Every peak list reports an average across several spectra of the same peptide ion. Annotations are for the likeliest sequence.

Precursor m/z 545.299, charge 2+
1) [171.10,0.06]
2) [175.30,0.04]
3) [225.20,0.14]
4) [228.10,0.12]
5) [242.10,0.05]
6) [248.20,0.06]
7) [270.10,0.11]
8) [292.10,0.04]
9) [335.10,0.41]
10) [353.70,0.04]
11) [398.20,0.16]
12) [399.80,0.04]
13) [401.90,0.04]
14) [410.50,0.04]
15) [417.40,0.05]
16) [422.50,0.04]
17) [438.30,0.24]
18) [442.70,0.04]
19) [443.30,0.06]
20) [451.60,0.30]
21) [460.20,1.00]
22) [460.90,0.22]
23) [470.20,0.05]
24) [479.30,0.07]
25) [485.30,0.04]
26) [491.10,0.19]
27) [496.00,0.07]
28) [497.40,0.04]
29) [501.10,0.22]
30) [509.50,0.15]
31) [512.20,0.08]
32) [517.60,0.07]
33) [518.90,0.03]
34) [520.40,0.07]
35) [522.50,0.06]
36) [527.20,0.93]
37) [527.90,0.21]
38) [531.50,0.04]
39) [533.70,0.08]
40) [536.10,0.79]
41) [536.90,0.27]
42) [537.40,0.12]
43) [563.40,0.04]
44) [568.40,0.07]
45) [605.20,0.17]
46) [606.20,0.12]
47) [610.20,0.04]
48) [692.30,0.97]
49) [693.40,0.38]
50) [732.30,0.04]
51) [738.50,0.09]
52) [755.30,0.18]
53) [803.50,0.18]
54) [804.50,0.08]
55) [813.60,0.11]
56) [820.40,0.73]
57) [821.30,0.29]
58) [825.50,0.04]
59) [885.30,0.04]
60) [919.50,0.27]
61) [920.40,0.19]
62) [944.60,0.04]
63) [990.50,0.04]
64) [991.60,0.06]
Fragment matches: y2 at 248.20, y3 at 335.10, y5 at 491.10, y6 at 605.20, y7 at 692.30, y8 at 820.40, y9 at 919.50, y9^2 at 460.20, y10 at 990.50, b2 at 171.10, b3 at 270.10, b4 at 398.20, b5 at 485.30, b8 at 755.30, a3 at 242.10, prec-18^2 at 536.10, y7 M+1 at 693.40, y8 M+1 at 821.30, y9 M+1 at 920.40
Best candidate: VAVQSNGVSTK
Certainty: firm
Modified residues: none; Chemical formula: C45H80N14O17; Calculated monoisotopic mass: 1088.5826 Da; Bond coverage: 8 of 10; Source protein: Uncharacterized protein C1952.02 (SPAC1952.02, Q9UUK4); Location: 70-80; Stretches of unproven order: G7-V8, T10-K11

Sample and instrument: Source organism: Schizosaccharomyces pombe. Fragmented using CID. Fragment masses are of low resolution, good to about 0.5 m/z.